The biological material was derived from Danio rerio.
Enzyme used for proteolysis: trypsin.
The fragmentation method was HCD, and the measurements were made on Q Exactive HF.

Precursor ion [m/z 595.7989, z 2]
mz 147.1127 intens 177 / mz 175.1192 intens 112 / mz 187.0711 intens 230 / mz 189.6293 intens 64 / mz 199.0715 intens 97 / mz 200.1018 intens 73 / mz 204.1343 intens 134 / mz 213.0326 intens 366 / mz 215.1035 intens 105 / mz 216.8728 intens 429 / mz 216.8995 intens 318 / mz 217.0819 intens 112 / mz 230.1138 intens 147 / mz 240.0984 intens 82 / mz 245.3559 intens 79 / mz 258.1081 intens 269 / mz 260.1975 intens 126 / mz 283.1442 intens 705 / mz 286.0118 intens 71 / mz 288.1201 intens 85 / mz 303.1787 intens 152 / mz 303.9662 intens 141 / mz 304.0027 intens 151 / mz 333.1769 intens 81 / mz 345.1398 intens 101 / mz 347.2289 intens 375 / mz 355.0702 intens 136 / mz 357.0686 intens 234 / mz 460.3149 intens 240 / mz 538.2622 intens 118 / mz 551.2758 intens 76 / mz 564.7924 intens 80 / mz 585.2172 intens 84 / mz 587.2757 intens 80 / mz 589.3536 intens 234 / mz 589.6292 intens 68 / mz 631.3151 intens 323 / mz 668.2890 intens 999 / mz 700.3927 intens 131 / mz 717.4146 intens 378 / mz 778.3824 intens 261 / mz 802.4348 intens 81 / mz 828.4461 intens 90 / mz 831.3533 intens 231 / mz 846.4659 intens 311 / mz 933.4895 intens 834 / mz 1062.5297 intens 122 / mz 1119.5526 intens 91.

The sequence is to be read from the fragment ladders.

With m/z 595.7989 and charge 2+, the precursor has a neutral mass of 1189.583 Da.

y series, C-terminal end first, starting from the mass of water plus a proton (19.018):
y1 147.1127: +128.0949 = K
y2 260.1975: +113.0848 = L/I
y3 347.2289: +87.0314 = S
y4 460.3149: +113.0860 = L/I
y5 589.3536: +129.0387 = E
y6 717.4146: +128.0610 = Q
y8 933.4895: +216.0749 = a gap consistent with D + T, or E + S
y9 1062.5297: +129.0402 = E
y10 1119.5526: +57.0229 = G
From the last y ion up to MH+: 71.04 = A

Series: b; read from: N-terminus; start: a proton (1.007):
b? 258.1081: +257.1008 = a gap consistent with A + W, or C(+57.02) + P, or E + Q
b? 345.1398: +87.0317 = S

b 345.1398 plus y 717.4146 differs from the neutral mass plus two protons by 129.04 = E

The matching peptide is AGESEQELSLK; 1189.583 Da is its calculated mass. Caveat: nothing in these steps tells L from I.

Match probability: 0.99
Peak identities: {"y1+": 147.1127, "a3+": 230.1138, "b3-H2O+": 240.0984, "b3+": 258.1081, "y2+": 260.1975, "b4+": 345.1398, "y3+": 347.2289, "y4+": 460.3149, "y10-H2O++": 551.2758, "b6-NH3+": 585.2172, "y5+": 589.3536, "y6-NH3+": 700.3927, "y6+": 717.4146, "y7-H2O+": 828.4461, "y8+": 933.4895, "y9+": 1062.5297, "y10+": 1119.5526}